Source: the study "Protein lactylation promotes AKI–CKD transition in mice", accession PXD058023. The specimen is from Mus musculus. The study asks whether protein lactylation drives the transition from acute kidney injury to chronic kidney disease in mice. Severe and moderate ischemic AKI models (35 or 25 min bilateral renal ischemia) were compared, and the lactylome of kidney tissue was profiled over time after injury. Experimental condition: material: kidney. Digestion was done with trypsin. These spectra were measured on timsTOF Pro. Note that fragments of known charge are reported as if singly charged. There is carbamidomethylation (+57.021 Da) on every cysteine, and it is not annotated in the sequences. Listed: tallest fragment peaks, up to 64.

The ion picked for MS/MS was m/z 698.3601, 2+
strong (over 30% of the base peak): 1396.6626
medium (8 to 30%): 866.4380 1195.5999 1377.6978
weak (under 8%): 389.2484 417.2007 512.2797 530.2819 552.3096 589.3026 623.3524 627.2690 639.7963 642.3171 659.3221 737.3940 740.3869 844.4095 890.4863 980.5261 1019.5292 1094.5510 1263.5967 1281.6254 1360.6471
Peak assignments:
389.2484	y2
552.3096	y3
623.3524	y4
737.3940	y5
866.4380	y6
1094.5510	y8
1195.5999	y9
417.2007	b4
530.2819	b5
659.3221	b6
844.4095	b8
589.3026	y9-H2O++
512.2797	b5-H2O
Best hit: TVTDLENAYK(hib)R
Confidence: highly likely
Other contenders: none close
Formula: C60H98N16O22; Mass error: +1.1 ppm; Matched intensity: 33%; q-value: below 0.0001; Protein match: Beta-hexosaminidase subunit beta (Hexb, P20060); Organism: Mus musculus; Neutral mass: 1394.706 Da